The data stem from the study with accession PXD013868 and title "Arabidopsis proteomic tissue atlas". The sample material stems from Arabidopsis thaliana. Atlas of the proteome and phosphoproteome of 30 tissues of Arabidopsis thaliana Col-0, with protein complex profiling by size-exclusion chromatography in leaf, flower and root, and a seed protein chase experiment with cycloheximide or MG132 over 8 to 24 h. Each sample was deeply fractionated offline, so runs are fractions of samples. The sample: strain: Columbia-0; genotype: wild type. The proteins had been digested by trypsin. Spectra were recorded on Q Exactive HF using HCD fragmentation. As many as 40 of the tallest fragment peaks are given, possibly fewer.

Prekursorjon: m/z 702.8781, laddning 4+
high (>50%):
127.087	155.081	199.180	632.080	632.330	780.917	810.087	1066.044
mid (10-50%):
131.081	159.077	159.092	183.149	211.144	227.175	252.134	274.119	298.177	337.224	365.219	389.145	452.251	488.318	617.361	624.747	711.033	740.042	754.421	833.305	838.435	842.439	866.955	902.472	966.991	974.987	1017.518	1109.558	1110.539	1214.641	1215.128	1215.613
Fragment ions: y4+ 488.318, y5+ 617.361, y6+ 754.421, y14++ 838.435, y15++ 866.955, y16++ 902.472, y17++ 966.991, y18++ 1017.518, y19++ 1066.044, y19+++ 711.033, y20++ 1109.558, y20+++ 740.042, y22+++ 810.087, y23+++ 842.439, y23++++ 632.080, b2+ 227.175, a2+ 199.180, internal GP-CO 127.087, internal GP 155.081, internal PI-CO 183.149, internal PI 211.144, internal GPP 252.134, internal PIS 298.177, internal LGPP 365.219, y23++++ isotope 632.330
Suggested sequence: LLGPPISPTEAGSDDHLQLLHELVTR
How sure: high, 99%
Modifications: none; Formula: C124H202N34O40; Calculated mass: 2807.4818 Da; Error: +0.5 ppm; Explained intensity: 74%; Cleavages seen: 13 of 25; Order not shown by the fragments: P5-I6, S13-L20, L23-R26